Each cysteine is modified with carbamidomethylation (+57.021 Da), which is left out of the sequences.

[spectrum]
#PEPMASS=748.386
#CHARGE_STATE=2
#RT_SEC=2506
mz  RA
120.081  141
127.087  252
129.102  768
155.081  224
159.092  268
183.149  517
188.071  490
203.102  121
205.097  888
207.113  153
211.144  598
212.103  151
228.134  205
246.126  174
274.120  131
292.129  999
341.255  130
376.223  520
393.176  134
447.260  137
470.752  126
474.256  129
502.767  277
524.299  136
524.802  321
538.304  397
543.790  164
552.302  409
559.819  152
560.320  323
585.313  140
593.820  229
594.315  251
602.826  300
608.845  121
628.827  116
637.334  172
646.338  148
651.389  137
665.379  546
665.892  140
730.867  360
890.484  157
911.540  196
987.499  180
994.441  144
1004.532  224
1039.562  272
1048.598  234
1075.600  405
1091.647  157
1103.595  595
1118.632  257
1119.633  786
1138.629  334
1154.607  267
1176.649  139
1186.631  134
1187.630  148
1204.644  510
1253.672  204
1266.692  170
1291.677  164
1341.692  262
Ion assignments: {"127.087": "a2", "155.081": "b2", "159.092": "immonium W", "205.097": "y1", "212.103": "b3", "274.120": "y2-H2O", "292.129": "y2", "393.176": "y3", "502.767": "b10 2+", "543.790": "b11-NH3 2+", "552.302": "b11 2+", "593.820": "b12-H2O 2+", "594.315": "y10 2+", "602.826": "b12 2+", "637.334": "b13-H2O 2+", "646.338": "b13 2+", "665.379": "b7", "890.484": "b9", "987.499": "y8", "1004.532": "b10", "1075.600": "a11", "1103.595": "b11", "1176.649": "a12", "1186.631": "b12-H2O", "1187.630": "b12-H2O isotope", "1204.644": "b12", "1291.677": "b13", "1341.692": "y12"}
Proposed peptides:
- GPGPSLRPQNVTSW, probability 0.99
PTMs: none | Elemental formula: C66H102N20O20 | Bond coverage: 10 of 13 | Protein match: Protein PRRC2B (PRRC2B, Q5JSZ5) | Residues: 196-209 | Order not fixed by the main ion series: G1-P2, S5-L6, P8-Q9

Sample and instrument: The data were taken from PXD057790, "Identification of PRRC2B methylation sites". organism=Homo sapiens. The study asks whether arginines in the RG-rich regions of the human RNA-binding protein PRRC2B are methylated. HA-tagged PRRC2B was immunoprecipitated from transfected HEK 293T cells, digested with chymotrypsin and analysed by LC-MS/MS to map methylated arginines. Experimental condition: strain: HEK 293T; extract: chymotrypsin digest. Proteins were proteolysed with chymotrypsin. Tandem mass spectra were obtained on Q Exactive by means of HCD fragmentation.